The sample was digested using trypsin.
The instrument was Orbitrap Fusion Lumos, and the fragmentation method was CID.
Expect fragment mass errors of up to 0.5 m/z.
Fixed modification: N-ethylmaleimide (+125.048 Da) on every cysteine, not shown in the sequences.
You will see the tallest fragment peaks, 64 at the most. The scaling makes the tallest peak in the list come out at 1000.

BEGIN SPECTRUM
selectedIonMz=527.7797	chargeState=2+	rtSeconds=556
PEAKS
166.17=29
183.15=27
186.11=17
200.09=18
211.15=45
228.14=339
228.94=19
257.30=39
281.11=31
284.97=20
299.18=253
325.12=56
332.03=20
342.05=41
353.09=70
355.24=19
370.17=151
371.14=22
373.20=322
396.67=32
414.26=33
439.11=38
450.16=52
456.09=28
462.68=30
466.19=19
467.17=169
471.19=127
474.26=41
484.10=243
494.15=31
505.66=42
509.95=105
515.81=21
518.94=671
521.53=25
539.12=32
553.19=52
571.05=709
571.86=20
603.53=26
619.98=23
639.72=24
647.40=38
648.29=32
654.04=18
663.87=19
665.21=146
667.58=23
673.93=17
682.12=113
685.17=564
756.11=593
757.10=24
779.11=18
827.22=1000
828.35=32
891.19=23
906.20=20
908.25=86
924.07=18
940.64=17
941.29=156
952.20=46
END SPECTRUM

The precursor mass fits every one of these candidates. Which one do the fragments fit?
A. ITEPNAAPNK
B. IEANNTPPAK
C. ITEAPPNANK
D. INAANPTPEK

The answer is D. b and y ions matched: 3 for A, 5 for B, 4 for C and 16 for D.

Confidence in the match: 0.99
Annotation:
373.20  y3
474.26  y4
571.05  y5
685.17  y6
756.11  y7
827.22  y8
941.29  y9
471.19  y9^2+
228.14  b2
299.18  b3
370.17  b4
484.10  b5
682.12  b7
908.25  b9
281.11  b3-H2O
353.09  b4-NH3
467.17  b5-NH3
665.21  b7-NH3
891.19  b9-NH3
342.05  a4
518.94  prec-H2O^2+
371.14  b4 13C
571.86  y5 13C
757.10  y7 13C
828.35  y8 13C